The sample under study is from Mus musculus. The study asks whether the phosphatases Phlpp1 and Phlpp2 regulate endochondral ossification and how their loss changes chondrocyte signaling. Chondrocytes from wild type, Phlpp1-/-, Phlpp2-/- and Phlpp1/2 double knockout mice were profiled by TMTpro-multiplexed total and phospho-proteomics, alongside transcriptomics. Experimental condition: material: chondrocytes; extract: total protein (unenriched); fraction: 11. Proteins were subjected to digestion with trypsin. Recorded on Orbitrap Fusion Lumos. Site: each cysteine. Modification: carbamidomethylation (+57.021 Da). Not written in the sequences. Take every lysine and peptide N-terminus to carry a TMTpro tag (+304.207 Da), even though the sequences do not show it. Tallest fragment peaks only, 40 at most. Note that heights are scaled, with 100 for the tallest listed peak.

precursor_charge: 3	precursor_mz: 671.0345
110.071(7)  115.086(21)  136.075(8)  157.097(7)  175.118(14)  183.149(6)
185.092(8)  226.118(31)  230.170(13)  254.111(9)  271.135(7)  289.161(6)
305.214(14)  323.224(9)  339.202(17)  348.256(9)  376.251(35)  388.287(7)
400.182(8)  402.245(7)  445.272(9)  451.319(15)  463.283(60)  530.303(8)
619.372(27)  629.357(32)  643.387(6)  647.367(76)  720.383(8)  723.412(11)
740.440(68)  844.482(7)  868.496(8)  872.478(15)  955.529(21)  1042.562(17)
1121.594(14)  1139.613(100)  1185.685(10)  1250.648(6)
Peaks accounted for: 175.118: y1 +R, 289.161: y2 +N, 402.245: y3 +I, 530.303: y4 +Q, 643.387: y5 +L, 740.440: y6 +P, 868.496: y7 +Q, 955.529: y8 +S, 1042.562: y9 +S, 1139.613: y10 +P, 376.251: b1 +A, 463.283: b2 +S, 647.367: b4 +PS, 872.478: b6 +PQ, 723.412: y6-NH3, 1121.594: y10-H2O, 1250.648: y11-NH3, 445.272: b2-H2O, 629.357: b4-H2O, 348.256: a1, 619.372: a4, 844.482: a6, 157.097: internal-SP-CO, 185.092: internal-SP, 226.118: internal-PQ, 339.202: internal-QPL, 400.182: internal-QPSS, 305.214: cleaved tag
Likeliest peptide: ASPSPQPSSQPLQINR
Match confidence: 0.99
Alternative assignments: none in contention
Chemical formula: C80[13C]7H144N24[15N]2O28
Calculated mass: 2010.0819 Da
Mass error: -0.1 ppm
From protein: Echinoderm microtubule-associated protein-like 4 (Eml4, Q3UMY5)
Species: Mus musculus
Precursor neutral mass: 2010.082 Da
Order not fixed by the main ion series: P3-S4, P5-Q6